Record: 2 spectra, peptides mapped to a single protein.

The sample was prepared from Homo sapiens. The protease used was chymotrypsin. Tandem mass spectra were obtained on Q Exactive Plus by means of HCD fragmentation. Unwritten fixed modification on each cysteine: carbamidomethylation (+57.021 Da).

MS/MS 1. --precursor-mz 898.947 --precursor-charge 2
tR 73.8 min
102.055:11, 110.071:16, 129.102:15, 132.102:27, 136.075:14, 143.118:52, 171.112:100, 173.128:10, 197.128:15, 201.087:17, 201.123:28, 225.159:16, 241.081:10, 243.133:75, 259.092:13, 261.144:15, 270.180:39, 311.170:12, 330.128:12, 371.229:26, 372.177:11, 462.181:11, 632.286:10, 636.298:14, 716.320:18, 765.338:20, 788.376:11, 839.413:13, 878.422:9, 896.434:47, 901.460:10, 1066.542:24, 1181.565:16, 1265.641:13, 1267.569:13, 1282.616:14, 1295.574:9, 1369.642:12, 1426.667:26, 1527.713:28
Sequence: AVVTGSTDGIGKSYAEEL 99%
Peaks accounted for: y1 +L at 132.102; y2 +E at 261.144; y7 at 839.413; y8 +G at 896.434; y10 +GI at 1066.542; y11 +D at 1181.565; y12 +T at 1282.616; y13 +S at 1369.642; y14 +G at 1426.667; y15 +T at 1527.713; b2 +AV at 171.112; b3 +V at 270.180; b4 +T at 371.229; b9 at 788.376; b10 +I at 901.460; y2-H2O at 243.133; y3-H2O at 372.177; y8-H2O at 878.422; a2 at 143.118; internal VT-CO at 173.128; internal AE at 201.087; internal VT at 201.123; internal EE-H2O at 241.081; internal EE at 259.092; internal AEE at 330.128; imm E at 102.055; imm Y at 136.075

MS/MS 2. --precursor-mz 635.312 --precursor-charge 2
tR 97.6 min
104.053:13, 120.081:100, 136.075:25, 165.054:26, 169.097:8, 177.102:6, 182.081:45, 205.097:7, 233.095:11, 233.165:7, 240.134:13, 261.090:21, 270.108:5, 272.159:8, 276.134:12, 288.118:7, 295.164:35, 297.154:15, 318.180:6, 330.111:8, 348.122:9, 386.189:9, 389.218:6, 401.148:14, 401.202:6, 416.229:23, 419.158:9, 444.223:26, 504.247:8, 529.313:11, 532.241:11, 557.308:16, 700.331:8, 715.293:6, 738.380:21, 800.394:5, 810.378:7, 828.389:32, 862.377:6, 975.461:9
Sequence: MESALPAAGFLY 99%
Peaks accounted for: y1 +Y at 182.081; y2 +L at 295.164; y7 at 738.380; b2 +ME at 261.090; b3 +S at 348.122; b4 +A at 419.158; b5 +L at 532.241; b7 +PA at 700.331; b9 +AG at 828.389; b10 +F at 975.461; b3-H2O at 330.111; b4-H2O at 401.148; b9-H2O at 810.378; a2 at 233.095; a5 at 504.247; a9 at 800.394; internal PA at 169.097; internal GF-CO at 177.102; internal GF at 205.097; internal PAA at 240.134; internal ESA-H2O at 270.108; internal SAL at 272.159; internal AGF at 276.134; internal ESA at 288.118; internal PAAG at 297.154; internal GFL at 318.180; internal AGFL at 389.218; internal ESAL at 401.202; internal PAAGF at 444.223; internal PAAGFL at 557.308; imm M at 104.053; imm F at 120.081; imm Y at 136.075

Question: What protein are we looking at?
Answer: Very-long-chain 3-oxoacyl-CoA reductase (HSD17B12, Q53GQ0).

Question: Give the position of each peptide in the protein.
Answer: MESALPAAGFLY (1-12), AVVTGSTDGIGKSYAEEL (53-70).

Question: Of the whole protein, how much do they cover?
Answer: The covered part amounts to 30 of 312 residues (10%).